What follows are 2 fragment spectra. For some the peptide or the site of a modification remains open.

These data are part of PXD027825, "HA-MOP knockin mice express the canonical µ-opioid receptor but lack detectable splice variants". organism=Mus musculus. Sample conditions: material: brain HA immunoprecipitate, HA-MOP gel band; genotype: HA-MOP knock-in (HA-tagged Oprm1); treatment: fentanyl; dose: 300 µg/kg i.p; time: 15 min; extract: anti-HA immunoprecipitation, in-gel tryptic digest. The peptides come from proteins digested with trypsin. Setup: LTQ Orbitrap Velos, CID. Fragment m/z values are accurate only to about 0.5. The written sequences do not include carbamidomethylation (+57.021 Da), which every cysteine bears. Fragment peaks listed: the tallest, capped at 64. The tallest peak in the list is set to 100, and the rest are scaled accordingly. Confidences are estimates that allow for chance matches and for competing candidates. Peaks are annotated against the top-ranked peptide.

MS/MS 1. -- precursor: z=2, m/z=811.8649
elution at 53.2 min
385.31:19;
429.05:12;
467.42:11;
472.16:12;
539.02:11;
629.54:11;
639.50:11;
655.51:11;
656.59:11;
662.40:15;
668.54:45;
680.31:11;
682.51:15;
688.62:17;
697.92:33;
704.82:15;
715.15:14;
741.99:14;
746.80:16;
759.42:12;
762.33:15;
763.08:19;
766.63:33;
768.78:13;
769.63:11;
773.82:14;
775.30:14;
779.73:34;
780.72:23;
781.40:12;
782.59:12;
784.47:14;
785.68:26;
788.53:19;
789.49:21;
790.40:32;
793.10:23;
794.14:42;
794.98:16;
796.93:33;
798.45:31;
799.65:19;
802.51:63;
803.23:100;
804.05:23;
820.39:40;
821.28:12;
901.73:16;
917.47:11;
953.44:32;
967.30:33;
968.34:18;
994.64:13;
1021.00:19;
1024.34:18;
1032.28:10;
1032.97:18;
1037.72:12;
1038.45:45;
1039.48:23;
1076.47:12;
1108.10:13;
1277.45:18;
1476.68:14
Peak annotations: 662.40: y6; 763.08: y7; 820.39: y8; 967.30: y9; 1038.45: y10; 697.92: y13^2; 762.33: y14^2; 472.16: b4; 1076.47: b10; 1476.68: b14; 802.51: parent-H2O^2; 821.28: y8 isotope; 968.34: y9 isotope; 1039.48: y10 isotope
Leading candidate: VEQDLAM(+15.99)GTDAEGE(+14.02)K
Posterior probability: 45%
Other contenders: VEQDLAM(+15.99)GTDAE(+14.02)GEK (45%); other (10%)

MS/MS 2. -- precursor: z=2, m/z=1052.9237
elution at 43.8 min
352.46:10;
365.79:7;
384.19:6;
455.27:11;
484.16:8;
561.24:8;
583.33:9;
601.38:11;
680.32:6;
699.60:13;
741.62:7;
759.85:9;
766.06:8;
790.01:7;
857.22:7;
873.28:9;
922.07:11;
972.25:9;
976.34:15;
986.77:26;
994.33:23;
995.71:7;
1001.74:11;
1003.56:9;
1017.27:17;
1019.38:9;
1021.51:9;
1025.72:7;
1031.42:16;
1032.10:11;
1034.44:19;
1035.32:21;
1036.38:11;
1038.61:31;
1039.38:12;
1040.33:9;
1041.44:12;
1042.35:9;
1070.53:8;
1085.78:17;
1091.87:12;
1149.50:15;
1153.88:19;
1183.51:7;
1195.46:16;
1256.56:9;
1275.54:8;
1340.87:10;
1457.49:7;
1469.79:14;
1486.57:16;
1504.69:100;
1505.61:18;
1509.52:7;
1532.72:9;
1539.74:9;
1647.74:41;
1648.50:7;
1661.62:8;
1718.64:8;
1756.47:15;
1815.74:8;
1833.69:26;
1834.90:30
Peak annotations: 561.24: y5; 1021.51: y9; 1149.50: y10; 1504.69: y13; 601.38: b5; 1457.49: b12; 1718.64: b15; 1833.69: b16; 1486.57: y13-H2O; 384.19: b3-NH3; 455.27: b4-NH3; 583.33: b5-H2O; 680.32: b6-H2O; 1195.46: b10-H2O; 1815.74: b16-H2O; 1505.61: y13 isotope
Leading candidate: EQE(+14.02)AEPEEQEEDSSSDPR
Posterior probability: 20%
Other contenders: EQEAE(+14.02)PEEQEEDSSSDPR (15%); other (65%)